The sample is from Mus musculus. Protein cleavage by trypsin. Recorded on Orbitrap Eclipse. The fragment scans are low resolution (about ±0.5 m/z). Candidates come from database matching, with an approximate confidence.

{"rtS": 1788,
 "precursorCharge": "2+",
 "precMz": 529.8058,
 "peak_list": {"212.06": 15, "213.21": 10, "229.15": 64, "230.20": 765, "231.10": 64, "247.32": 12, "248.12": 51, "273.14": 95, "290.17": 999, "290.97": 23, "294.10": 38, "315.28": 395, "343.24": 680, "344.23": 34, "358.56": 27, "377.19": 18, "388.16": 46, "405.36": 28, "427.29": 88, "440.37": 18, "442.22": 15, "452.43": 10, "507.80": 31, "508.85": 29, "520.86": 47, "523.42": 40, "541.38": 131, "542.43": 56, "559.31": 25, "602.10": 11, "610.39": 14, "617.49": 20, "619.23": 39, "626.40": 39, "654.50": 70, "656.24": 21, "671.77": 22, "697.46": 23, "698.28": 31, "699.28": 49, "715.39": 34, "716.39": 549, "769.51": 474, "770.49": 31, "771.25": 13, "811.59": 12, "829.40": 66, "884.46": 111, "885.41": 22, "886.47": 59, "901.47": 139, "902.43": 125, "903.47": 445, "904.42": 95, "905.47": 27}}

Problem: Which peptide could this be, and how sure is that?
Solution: [+229.1629]-LPTLDDR
Confidence: 99%
Could also be: none

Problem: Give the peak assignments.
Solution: 290.17 y2 | 343.24 b1 | 716.39 y6 | 769.51 b5 | 315.28 a1 | 541.38 b3 | 884.46 b6 | 273.14 y2-NH3 | 654.50 b4 | 542.43 b3 13C | 699.28 y6-NH3 | 520.86 parent-H2O^2+ | 388.16 y3-NH3 | 523.42 b3-H2O | 619.23 y5 | 770.49 b5 13C | 698.28 y6-H2O | 885.41 b6 13C | 440.37 b2

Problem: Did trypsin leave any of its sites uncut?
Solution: Missed cleavages: none.